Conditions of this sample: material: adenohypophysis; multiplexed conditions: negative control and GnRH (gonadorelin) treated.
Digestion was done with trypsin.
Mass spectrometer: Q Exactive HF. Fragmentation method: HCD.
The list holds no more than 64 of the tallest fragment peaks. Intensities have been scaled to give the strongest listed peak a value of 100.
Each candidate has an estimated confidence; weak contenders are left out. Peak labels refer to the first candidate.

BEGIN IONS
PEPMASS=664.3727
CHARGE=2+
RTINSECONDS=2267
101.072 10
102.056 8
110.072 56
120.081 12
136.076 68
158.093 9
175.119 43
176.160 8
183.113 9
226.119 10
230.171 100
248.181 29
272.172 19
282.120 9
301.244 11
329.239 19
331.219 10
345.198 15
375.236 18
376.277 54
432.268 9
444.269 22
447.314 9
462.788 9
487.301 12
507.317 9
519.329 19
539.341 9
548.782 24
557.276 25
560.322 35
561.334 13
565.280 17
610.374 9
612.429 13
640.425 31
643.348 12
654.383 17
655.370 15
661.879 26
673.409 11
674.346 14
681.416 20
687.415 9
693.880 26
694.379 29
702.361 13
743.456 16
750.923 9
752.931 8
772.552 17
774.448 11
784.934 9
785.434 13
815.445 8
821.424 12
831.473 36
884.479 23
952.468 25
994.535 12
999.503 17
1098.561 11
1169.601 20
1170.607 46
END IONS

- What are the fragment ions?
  [(102.06, "immonium E"), (120.08, "immonium F"), (230.17, "cleaved tag"), (301.24, "a1+"), (329.24, "b1+"), (376.28, "y1+"), (444.27, "b2+"), (507.32, "y2+"), (654.38, "y3+"), (655.37, "p-H2O++"), (674.35, "b4+"), (821.42, "b5+"), (884.48, "y5+"), (952.47, "b6+"), (999.50, "y6+")]

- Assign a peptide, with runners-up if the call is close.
  [TMT6plex]-VN[Deamidated]TEFMK[TMT6plex]
How sure: 98%

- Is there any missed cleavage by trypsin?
  Missed sites: 0.

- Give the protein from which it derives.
  Tripeptidyl-peptidase 1 (Tpp1, Q9EQV6), residues 340 to 346.